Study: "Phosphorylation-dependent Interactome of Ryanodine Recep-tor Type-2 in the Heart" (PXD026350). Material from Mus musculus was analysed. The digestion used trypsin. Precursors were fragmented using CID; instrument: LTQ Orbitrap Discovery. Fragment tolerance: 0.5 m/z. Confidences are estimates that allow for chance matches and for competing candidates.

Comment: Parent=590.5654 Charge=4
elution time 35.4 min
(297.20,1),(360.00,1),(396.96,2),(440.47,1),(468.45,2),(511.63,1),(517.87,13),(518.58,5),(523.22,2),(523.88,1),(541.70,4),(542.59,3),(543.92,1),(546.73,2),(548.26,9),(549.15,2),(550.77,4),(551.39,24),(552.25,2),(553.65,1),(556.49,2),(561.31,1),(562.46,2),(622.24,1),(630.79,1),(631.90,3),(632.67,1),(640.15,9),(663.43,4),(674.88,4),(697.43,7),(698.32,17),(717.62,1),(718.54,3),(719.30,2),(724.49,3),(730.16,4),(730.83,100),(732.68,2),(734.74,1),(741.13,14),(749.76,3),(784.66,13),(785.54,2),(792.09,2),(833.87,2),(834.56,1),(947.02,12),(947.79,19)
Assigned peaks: 640.15 is y10++; 697.43 is y11++; 741.13 is y12++; 784.66 is y13++; 556.49 is y14+++; 947.02 is y16++; 698.32 is y18+++; 730.83 is y19+++; 663.43 is b12++
ID: (+57.02)-LPAKPEVSSDEDVQYRVITR
Confidence in the match: low
Competing matches: LPAK(+57.02)PEVSSDEDVQYRVITR (very low)
The peaks do not settle the modification site.